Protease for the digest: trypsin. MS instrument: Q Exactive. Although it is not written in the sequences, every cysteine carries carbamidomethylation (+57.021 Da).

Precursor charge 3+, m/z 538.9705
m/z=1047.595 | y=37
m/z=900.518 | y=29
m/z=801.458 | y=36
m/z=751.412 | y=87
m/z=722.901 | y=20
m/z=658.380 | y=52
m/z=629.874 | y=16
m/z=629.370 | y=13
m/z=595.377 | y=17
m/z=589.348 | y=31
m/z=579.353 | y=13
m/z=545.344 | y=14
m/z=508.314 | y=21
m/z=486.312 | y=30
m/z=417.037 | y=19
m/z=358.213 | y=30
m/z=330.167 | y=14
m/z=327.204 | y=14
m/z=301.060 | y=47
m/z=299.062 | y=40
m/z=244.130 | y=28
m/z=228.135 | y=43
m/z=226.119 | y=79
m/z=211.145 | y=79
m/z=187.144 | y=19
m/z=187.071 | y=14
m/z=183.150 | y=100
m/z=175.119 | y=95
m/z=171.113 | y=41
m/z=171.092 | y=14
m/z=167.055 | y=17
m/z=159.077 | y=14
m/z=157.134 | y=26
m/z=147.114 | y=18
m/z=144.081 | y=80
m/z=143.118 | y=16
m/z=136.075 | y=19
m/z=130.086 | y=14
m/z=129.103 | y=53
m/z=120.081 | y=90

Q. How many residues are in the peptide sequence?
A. 15 residues long.

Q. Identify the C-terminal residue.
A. That is arginine (R).

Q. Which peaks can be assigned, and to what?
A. 175.119 is y1 | 589.348 is y5 | 486.312 is y8^2+ | 629.874 is y11^2+ | 658.380 is y12^2+ | 722.901 is y13^2+ | 751.412 is y14^2+ | 171.113 is b2 | 143.118 is a2 | 330.167 is TDI internal | 120.081 is imm F

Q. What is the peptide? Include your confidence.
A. IGEGATDILRPFVAR
Confidence in the match: 99%
Another precursor seems to contribute: GSVIPLFVQQIKER (3+, m/z 538.65): 244.130 is b3 | 545.344 is y4 | 801.458 is y6 | 1047.595 is y8